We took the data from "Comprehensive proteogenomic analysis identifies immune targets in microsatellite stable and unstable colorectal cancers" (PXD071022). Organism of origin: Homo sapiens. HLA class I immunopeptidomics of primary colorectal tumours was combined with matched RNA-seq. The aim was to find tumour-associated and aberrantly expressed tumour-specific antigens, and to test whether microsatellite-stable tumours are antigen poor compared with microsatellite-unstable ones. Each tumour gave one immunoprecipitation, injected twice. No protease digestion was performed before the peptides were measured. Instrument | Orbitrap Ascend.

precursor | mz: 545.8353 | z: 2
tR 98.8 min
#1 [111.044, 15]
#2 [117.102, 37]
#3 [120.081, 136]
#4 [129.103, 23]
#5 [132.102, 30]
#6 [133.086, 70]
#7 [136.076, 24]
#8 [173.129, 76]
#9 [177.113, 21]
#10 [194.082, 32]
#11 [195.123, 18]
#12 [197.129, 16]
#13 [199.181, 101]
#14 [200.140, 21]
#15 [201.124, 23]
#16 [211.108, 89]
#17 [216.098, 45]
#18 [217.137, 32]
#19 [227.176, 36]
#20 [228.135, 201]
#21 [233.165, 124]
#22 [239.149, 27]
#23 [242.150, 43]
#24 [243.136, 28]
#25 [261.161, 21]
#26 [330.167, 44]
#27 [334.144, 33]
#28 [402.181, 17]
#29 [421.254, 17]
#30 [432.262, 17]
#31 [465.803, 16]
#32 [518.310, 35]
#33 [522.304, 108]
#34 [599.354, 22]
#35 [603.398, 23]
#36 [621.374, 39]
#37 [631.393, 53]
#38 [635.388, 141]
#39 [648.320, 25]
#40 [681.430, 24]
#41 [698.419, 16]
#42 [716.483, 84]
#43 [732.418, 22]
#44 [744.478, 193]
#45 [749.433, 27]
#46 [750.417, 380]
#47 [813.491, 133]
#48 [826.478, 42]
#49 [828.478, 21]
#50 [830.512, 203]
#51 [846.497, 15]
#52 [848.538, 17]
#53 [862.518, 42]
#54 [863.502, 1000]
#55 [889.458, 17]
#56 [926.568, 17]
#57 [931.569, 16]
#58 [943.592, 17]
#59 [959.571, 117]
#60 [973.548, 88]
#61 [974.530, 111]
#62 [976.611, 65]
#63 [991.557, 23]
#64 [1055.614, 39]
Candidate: FLTRIISQL
How sure: near certain, 99%
Modifications: none
Chemical formula: C51H87N13O13
Calculated monoisotopic mass: 1089.6546 Da
Mass error: +1.3 ppm
Bonds covered: 6 of 8
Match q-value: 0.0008
Species: Homo sapiens
Neutral mass: 1089.656 Da
Ions assigned:
#1 [111.044, 15] ?
#2 [117.102, 37] ?
#3 [120.081, 136] immonium F
#4 [129.103, 23] ?
#5 [132.102, 30] y1
#6 [133.086, 70] ?
#7 [136.076, 24] ?
#8 [173.129, 76] ?
#9 [177.113, 21] ?
#10 [194.082, 32] ?
#11 [195.123, 18] ?
#12 [197.129, 16] ?
#13 [199.181, 101] ?
#14 [200.140, 21] ?
#15 [201.124, 23] ?
#16 [211.108, 89] ?
#17 [216.098, 45] ?
#18 [217.137, 32] ?
#19 [227.176, 36] ?
#20 [228.135, 201] ?
#21 [233.165, 124] a2
#22 [239.149, 27] ?
#23 [242.150, 43] y2-18
#24 [243.136, 28] y2-17
#25 [261.161, 21] b2
#26 [330.167, 44] y3-17
#27 [334.144, 33] ?
#28 [402.181, 17] ?
#29 [421.254, 17] ?
#30 [432.262, 17] ?
#31 [465.803, 16] ?
#32 [518.310, 35] b4
#33 [522.304, 108] ?
#34 [599.354, 22] ?
#35 [603.398, 23] a5
#36 [621.374, 39] ?
#37 [631.393, 53] b5
#38 [635.388, 141] ?
#39 [648.320, 25] ?
#40 [681.430, 24] ?
#41 [698.419, 16] ?
#42 [716.483, 84] a6
#43 [732.418, 22] ?
#44 [744.478, 193] b6
#45 [749.433, 27] ?
#46 [750.417, 380] ?
#47 [813.491, 133] ?
#48 [826.478, 42] ?
#49 [828.478, 21] ?
#50 [830.512, 203] y7
#51 [846.497, 15] ?
#52 [848.538, 17] ?
#53 [862.518, 42] ?
#54 [863.502, 1000] ?
#55 [889.458, 17] ?
#56 [926.568, 17] y8-17
#57 [931.569, 16] a8
#58 [943.592, 17] y8
#59 [959.571, 117] b8
#60 [973.548, 88] ?
#61 [974.530, 111] ?
#62 [976.611, 65] ?
#63 [991.557, 23] ?
#64 [1055.614, 39] ?
Probably mixed in: VQIDITRVF [z=2] - b2 228.135, y3 421.254, y4 522.304, y5 635.388, y6 750.417, b7 826.478, y7 863.502, y8 991.557